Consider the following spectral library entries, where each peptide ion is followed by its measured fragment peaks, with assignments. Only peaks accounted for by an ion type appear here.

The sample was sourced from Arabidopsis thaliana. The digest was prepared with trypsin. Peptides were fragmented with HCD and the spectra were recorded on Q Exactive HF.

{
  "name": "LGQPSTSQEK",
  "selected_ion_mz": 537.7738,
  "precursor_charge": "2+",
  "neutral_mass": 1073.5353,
  "ions": {"129.102": [14, "y_1-H2O"],"130.086": [6, "y_1-NH3"],"143.118": [7, "a_2"],"147.113": [10, "y_1"],"157.097": [5, "int PS-CO"],"161.092": [3, "int ST-CO"],"167.082": [4, "int PS-H2O"],"171.076": [3, "int ST-H2O"],"171.113": [29, "b_2"],"185.092": [5, "int PS"],"186.087": [9, "int GQ"],"189.087": [4, "int ST"],"216.098": [5, "int SQ"],"240.097": [3, "int QE-H2O"],"258.108": [7, "int QE"],"258.145": [10, "y_2-H2O"],"268.129": [9, "int PST-H2O"],"271.176": [8, "a_3"],"276.155": [8, "y_2"],"282.144": [1, "b_3-NH3"],"286.140": [4, "int PST"],"299.136": [2, "int TSQ-H2O"],"299.171": [15, "b_3"],"317.144": [2, "int TSQ"],"331.161": [1, "y_6-H2O^2"],"345.141": [3, "int SQE"],"373.173": [3, "int PSTS"],"386.203": [7, "y_3-H2O"],"387.187": [12, "y_3-NH3"],"388.692": [10, "y_7^2"],"404.217": [6, "y_3"],"443.717": [14, "y_8-H2O^2"],"473.236": [4, "y_4-H2O"],"474.223": [2, "y_4-NH3"],"491.246": [25, "y_4"],"501.230": [9, "int PSTSQ"],"574.283": [3, "y_5-H2O"],"592.294": [19, "y_5"],"630.273": [10, "int PSTSQE"],"661.319": [3, "y_6-H2O"],"679.325": [29, "y_6"],"758.365": [10, "y_7-H2O"],"776.378": [100, "y_7"],"887.403": [3, "y_8-NH3"],"944.436": [4, "y_9-NH3"],"961.453": [7, "y_9"]}
}
ID confidence: 99%